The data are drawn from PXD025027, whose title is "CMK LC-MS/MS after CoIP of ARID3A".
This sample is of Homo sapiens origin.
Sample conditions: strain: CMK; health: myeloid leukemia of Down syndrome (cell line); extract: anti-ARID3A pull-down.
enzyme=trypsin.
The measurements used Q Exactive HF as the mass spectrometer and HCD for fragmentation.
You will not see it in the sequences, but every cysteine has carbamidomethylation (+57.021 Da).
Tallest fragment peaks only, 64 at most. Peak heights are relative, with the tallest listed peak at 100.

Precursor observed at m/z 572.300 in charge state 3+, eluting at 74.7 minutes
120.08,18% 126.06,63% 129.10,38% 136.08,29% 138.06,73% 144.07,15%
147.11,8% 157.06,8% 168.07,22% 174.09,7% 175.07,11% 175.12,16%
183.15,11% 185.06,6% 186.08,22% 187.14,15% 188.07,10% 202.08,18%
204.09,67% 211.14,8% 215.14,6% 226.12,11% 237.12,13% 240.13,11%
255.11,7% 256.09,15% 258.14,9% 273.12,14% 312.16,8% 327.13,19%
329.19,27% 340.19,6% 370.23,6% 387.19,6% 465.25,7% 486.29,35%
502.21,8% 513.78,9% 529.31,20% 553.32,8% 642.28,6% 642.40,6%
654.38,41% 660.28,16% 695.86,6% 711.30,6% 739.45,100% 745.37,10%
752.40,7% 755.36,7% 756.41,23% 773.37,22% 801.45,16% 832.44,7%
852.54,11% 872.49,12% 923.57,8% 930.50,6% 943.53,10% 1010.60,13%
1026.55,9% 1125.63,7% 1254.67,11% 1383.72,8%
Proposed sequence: KEEDSAIPITVPGR with O-linked sugar of composition HexNAc1 (+203.079 Da); the site is not settled
Confidence: fairly confident
Observed mass: 1713.878 Da
Fragment annotation:
y7+ 739.45
HexNAc fragment 138.06
HexNAc 204.09
y3+ 329.19
Y0++ 756.41
HexNAc-2H2O 168.07
HexNAc-H2O 186.08
b7+ 773.37
y5+ 529.31
y1+ 175.12
b6+ 660.28
int. IT-CO 187.14
HexNAc fragment 144.07
y10+ 1010.60
int. IP-CO 183.15
b2-H2O+ 240.13
y8+ 852.54
y12+ 1254.67
a7+ 745.37
b2+ 258.14
b4+ 502.21
y3-NH3+ 312.16
int. IP 211.14
y9+ 923.57
y13+ 1383.72
y11+ 1125.63
b7-H2O+ 755.36
y7++ 370.23
int. IT 215.14
b3+ 387.19
b6-H2O+ 642.28
y6+ 642.40